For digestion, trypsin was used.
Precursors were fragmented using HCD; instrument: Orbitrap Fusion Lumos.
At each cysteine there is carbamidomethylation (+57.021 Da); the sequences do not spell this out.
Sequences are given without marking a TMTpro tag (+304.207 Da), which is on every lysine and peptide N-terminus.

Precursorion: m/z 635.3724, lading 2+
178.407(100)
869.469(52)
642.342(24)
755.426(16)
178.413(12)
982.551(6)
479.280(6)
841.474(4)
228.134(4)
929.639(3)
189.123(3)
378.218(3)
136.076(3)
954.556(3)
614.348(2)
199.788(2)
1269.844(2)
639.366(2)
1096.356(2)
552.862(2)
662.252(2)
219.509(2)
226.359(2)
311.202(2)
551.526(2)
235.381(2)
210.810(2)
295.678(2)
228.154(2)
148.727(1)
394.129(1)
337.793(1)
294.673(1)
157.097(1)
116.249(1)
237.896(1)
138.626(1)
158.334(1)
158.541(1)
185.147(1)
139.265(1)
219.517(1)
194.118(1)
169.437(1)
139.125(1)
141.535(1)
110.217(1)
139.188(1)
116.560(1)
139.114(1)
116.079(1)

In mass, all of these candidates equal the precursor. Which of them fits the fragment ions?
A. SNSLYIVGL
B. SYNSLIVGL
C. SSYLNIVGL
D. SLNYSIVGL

C = SSYLNIVGL.

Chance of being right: 99%
Ions assigned:
- 189.123: y2 +GL
- 479.280: b2 +SS
- 642.342: b3 +Y
- 755.426: b4 +L
- 869.469: b5 +N
- 982.551: b6 +I
- 614.348: a3
- 841.474: a5
- 954.556: a6
- 136.076: imm Y